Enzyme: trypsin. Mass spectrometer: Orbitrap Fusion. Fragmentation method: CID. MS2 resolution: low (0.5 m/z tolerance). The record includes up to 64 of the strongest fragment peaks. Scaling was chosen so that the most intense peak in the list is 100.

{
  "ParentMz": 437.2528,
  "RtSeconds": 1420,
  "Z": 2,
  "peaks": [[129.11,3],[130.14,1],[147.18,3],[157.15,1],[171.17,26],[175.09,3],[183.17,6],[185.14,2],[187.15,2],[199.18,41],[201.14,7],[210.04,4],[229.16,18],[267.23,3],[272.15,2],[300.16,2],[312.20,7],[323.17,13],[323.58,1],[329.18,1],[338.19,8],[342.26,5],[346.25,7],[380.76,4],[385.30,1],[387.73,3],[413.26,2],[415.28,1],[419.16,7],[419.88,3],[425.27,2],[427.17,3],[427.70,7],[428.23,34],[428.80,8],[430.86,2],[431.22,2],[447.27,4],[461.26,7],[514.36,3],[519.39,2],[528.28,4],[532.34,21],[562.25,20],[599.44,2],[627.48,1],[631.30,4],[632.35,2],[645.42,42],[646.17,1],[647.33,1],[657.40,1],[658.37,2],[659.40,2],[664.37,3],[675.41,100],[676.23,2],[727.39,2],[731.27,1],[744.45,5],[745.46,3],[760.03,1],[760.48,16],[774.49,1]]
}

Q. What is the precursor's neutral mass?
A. 872.491 Da, found by subtracting 1.00728 from the m/z and multiplying the difference by 2.

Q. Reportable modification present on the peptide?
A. No reportable modification.

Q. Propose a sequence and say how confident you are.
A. IDLADAKK
How sure: confident, 99%

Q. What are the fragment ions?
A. 147.18 [y1], 346.25 [y3], 461.26 [y4], 532.34 [y5], 645.42 [y6], 323.17 [y6++], 760.48 [y7], 380.76 [y7++], 229.16 [b2], 342.26 [b3], 413.26 [b4], 528.28 [b5], 129.11 [y1-H2O], 514.36 [y5-H2O], 201.14 [a2], 428.23 [p-H2O++]